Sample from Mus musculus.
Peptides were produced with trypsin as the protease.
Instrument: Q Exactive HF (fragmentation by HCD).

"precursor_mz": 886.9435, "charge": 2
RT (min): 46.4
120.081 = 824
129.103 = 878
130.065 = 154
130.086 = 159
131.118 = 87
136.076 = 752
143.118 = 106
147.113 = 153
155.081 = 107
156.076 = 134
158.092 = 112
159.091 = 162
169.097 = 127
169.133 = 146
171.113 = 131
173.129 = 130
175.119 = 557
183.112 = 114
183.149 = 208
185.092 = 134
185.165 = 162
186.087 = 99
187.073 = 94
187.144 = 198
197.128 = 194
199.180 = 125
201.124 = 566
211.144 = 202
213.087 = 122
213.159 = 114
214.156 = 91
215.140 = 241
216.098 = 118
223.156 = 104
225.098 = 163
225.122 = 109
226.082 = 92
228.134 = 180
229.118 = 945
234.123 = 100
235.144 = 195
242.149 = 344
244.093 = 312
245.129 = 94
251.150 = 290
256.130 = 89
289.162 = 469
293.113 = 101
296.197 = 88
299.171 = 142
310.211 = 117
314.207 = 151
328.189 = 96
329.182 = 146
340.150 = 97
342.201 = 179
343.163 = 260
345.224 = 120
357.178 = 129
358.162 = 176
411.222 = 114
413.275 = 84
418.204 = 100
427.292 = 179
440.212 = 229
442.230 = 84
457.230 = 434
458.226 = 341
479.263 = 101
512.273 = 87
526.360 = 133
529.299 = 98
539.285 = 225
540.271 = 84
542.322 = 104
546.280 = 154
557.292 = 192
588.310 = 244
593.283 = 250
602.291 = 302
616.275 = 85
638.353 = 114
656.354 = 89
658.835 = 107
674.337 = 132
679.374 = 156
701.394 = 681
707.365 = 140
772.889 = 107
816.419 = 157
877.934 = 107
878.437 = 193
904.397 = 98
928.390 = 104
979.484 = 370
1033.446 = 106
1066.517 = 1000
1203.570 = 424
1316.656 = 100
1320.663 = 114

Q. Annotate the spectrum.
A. 175.119 is y1 +R, 289.162 is y2 +N, 418.204 is y3 +E, 588.310 is y5 +GI, 701.394 is y6 +L, 816.419 is y7 +D, 979.484 is y8 +Y, 1066.517 is y9 +S, 1203.570 is y10 +H, 602.291 is y10++, 1316.656 is y11 +L, 658.835 is y11++, 772.889 is y13++ +LD, 229.118 is b2 +VE, 342.201 is b3 +L, 457.230 is b4 +D, 707.365 is b6 +LH, 158.092 is y1-NH3, 201.124 is a2, 314.207 is a3, 679.374 is a6, 877.934 is parent-H2O++, 878.437 is parent-NH3++, 143.118 is internal LG-CO, 171.113 is internal LG, 216.098 is internal EN-CO, 223.156 is internal LH-CO, 225.098 is internal HS, 226.082 is internal EN-H2O, 244.093 is internal EN, 251.150 is internal LH, 340.150 is internal ELD-H2O, 357.178 is internal IEN, 358.162 is internal ELD, 479.263 is internal LDLH, 136.076 is Imm-Y

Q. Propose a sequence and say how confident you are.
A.
* VELDLHSYDLGIENR (very strong, 99%)